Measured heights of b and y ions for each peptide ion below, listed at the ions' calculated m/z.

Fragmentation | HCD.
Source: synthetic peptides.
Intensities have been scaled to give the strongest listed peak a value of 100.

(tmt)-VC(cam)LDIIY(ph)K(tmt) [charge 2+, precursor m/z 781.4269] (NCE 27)
329.239	58	b1+
376.276	40	y1+
489.269	16	b2+
602.353	19	b3+
617.311	4	y7++
619.305	28	y2+
717.380	100	b4+
830.464	25	b5+
845.474	67	y4+
943.548	20	b6+
960.500	22	y5+
1073.584	19	y6+
1186.578	7	b7+
1233.615	22	y7+

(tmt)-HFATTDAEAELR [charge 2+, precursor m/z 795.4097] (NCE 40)
175.119	75	y1+
288.203	94	y2+
367.229	100	b1+
417.246	5	y3+
451.732	41	b6++
487.251	14	b7++
488.283	45	y4+
514.298	33	b2+
551.772	9	b8++
585.335	25	b3+
587.291	3	b9++
617.325	6	y5+
686.382	9	b4+
688.362	97	y6+
787.430	4	b5+
803.389	8	y7+
902.457	23	b6+
904.437	7	y8+
973.494	8	b7+
1005.485	11	y9+
1076.522	20	y10+
1102.537	12	b8+
1173.574	4	b9+
1223.590	26	y11+
1302.616	3	b10+

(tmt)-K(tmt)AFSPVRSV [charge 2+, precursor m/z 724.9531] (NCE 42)
118.086	3	y1+
205.118	12	y2+
361.219	23	y3+
446.786	100	b4++
495.313	16	b5++
544.847	45	b6++
557.341	37	y5+
587.428	57	b1+
622.898	27	b7++
644.373	16	y6+
658.465	25	b2+
666.414	13	b8++
791.441	11	y7+
805.534	32	b3+
862.478	30	y8+
892.566	31	b4+

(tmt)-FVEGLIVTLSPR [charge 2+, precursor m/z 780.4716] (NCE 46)
175.119	33	y1+
272.172	37	y2+
359.204	12	y3+
377.239	77	b1+
472.288	8	y4+
476.307	29	b2+
573.336	9	y5+
605.350	33	b3+
662.371	85	b4+
672.404	8	y6+
775.455	100	b5+
785.488	6	y7+
888.539	41	b6+
955.594	15	y9+
987.608	6	b7+
1084.636	7	y10+
1183.704	7	y11+

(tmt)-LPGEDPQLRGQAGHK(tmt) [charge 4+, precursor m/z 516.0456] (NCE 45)
257.171	34	y2++
285.682	8	y3++
321.200	3	y4++
343.254	100	b1+
376.276	93	y1+
385.230	1	y5++
413.740	3	y6++
440.307	5	b2+
440.928	4	y10+++
491.791	3	y7++
497.328	35	b3+
513.335	19	y2+
548.333	13	y8++
570.356	19	y3+
612.362	21	y9++
618.351	2	b9++
626.371	18	b4+
641.393	9	y4+
646.862	1	b10++
660.889	27	y10++
710.891	2	b11++
718.402	1	y11++
741.398	36	b5+
746.409	1	b12++
769.452	3	y5+
774.920	2	b13++
811.434	4	y13++
826.473	10	y6+
966.509	2	b7+
1079.593	1	b8+

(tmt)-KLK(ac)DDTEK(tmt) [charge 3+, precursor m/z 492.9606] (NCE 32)
303.687	9	y3++
321.231	34	b3++
376.276	100	y1+
378.744	4	b4++
436.258	9	b5++
471.349	76	b2+
486.782	12	b6++
503.766	4	y6++
505.318	73	y2+
606.366	41	y3+
641.455	21	b3+
721.393	30	y4+
756.482	14	b4+
836.420	55	y5+
871.509	7	b5+

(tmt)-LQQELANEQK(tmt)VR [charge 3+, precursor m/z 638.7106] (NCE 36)
175.119	77	y1+
274.187	10	y2+
316.226	4	y3++
343.254	57	b1+
380.256	55	y4++
444.777	10	y5++
471.313	49	b2+
501.798	12	y6++
537.317	18	y7++
593.859	56	y8++
599.371	42	b3+
631.445	6	y3+
658.380	15	y9++
722.409	29	y10++
728.414	100	b4+
759.504	14	y4+
786.439	72	y11++
820.972	34	b10++
841.498	36	b5+
870.506	61	b11++
888.546	10	y5+
912.535	28	b6+
1002.589	21	y6+
1026.578	13	b7+
1073.626	26	y7+
1155.621	15	b8+
1186.711	16	y8+
1283.679	5	b9+
1315.753	12	y9+
1443.812	8	y10+
1571.870	1	y11+

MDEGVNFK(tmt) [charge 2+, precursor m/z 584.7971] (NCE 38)
247.075	42	b2+
376.117	9	b3+
376.276	85	y1+
433.139	12	b4+
523.344	52	y2+
637.387	100	y3+
736.456	10	y4+
793.477	22	y5+
922.520	5	y6+
1037.547	3	y7+

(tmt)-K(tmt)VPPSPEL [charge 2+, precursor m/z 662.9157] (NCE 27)
261.145	2	y2+
358.197	60	y3+
440.805	2	b4++
445.229	2	y4+
484.321	76	b5++
532.847	2	b6++
542.282	5	y5+
587.428	27	b1+
597.368	95	b7++
639.335	100	y6+
686.497	84	b2+
738.403	6	y7+
783.549	2	b3+
967.634	26	b5+

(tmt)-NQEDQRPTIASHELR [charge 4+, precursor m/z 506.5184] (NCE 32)
175.119	10	y1+
277.656	47	y4++
288.203	29	y2+
321.172	23	y5++
341.858	2	y9+++
344.213	6	b1+
356.690	13	y6++
413.233	2	y7++
417.246	50	y3+
436.577	100	y11+++
472.272	11	b2+
474.920	5	y12+++
500.754	11	b6++
512.283	7	y9++
536.276	4	b12+++
554.305	33	y4+
579.290	9	b13+++
590.333	2	y10++
599.804	54	b8++
601.314	10	b3+
616.985	1	b14+++
641.337	40	y5+
654.363	6	y11++
656.346	43	b9++
691.865	39	b10++
711.876	6	y12++
712.374	29	y6+
716.341	98	b4+
735.381	48	b11++
776.397	3	y13++
803.910	1	b12++
825.458	2	y7+
840.427	3	y14++
926.505	1	y8+
1023.558	1	y9+

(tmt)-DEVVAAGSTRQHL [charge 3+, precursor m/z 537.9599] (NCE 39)
132.102	3	y1+
269.161	9	y2+
345.197	11	b1+
371.204	2	y6++
397.219	2	y3+
399.714	6	y7++
435.233	6	y8++
470.752	3	y9++
474.240	68	b2+
553.320	3	y4+
573.308	100	b3+
608.330	14	b10++
654.368	5	y5+
672.377	56	b4+
740.889	3	b12++
741.400	11	y6+
743.414	21	b5+
798.422	29	y7+
814.451	2	b6+
869.459	20	y8+
871.472	2	b7+
940.496	18	y9+
1039.564	2	y10+

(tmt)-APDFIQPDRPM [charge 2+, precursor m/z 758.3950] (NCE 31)
247.111	20	y2+
301.207	100	b1+
398.260	1	b2+
403.212	57	y3+
513.287	60	b3+
608.295	4	y10++
615.292	18	y5+
635.343	61	b9++
660.355	13	b4+
683.869	4	b10++
743.350	8	y6+
773.440	16	b5+
856.435	5	y7+
901.498	25	b6+
1003.503	35	y8+
1113.578	16	b8+
1118.530	2	y9+
1215.583	40	y10+

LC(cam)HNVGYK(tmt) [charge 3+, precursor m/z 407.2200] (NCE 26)
263.116	10	b4++
270.173	9	y2++
312.650	5	b5++
341.160	3	b6++
376.276	100	y1+
411.181	9	b3+
473.769	5	y6++
525.224	21	b4+
539.339	54	y2+
553.784	19	y7++
596.361	69	y3+
624.292	6	b5+
681.314	15	b6+
695.429	7	y4+
809.472	5	y5+